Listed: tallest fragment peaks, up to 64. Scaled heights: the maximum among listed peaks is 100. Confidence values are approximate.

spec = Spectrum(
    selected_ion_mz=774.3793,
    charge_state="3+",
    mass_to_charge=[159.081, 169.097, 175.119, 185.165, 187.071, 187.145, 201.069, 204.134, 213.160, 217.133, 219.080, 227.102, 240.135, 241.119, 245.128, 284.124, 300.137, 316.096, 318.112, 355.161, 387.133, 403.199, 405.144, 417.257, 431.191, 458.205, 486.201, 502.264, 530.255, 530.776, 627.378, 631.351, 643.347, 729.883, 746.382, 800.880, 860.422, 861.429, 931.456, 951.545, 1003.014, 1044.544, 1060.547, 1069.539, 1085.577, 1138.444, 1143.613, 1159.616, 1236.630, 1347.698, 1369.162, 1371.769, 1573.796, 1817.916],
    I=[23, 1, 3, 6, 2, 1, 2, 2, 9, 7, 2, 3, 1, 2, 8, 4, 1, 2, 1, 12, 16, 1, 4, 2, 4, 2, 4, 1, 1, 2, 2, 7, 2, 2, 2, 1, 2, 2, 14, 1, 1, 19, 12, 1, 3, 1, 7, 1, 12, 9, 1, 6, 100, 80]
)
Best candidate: ADMSVPFPEGFVIANDVDNKR
Confidence: secure
PTMs: none; Formula: C102H157N27O33S; Monoisotopic mass: 2320.1158 Da; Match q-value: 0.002; Stretches of unproven order: A1-D2, P6-F7, P8-E9, G10-F11, V17-D18, N19-K20
Annotated peaks: 175.119 [y_1 +R], 417.257 [y_3 +NK], 631.351 [y_5 +VD], 746.382 [y_6 +D], 860.422 [y_7 +N], 931.456 [y_8 +A], 1044.544 [y_9 +I], 1143.613 [y_10 +V], 1347.698 [y_12 +GF], 1573.796 [y_14 +PE], 1817.916 [y_16 +PF], 187.071 [b_2 +AD], 318.112 [b_3 +M], 405.144 [b_4 +S], 387.133 [b_4-H2O], 486.201 [b_5-H2O], 185.165 [internal VI-CO], 201.069 [internal MS-H2O], 213.160 [internal VI], 217.133 [internal PF-CO], 219.080 [internal MS], 227.102 [internal PE], 245.128 [internal PF], 284.124 [internal PEG], 431.191 [internal FPEG], 643.347 [internal PEGFVI], 861.429 [y_7 isotope]

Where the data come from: The biological source of the sample is Mus musculus. Experimental condition: material: RNA pull-down eluate from differentiated neuronal cell lysate; extract: desthiobiotinylated RNA affinity purification. For digestion, trypsin was used. For these measurements the instrument was Q Exactive HF. Fragment peaks have been charge-reduced to 1+ wherever their charge could be determined.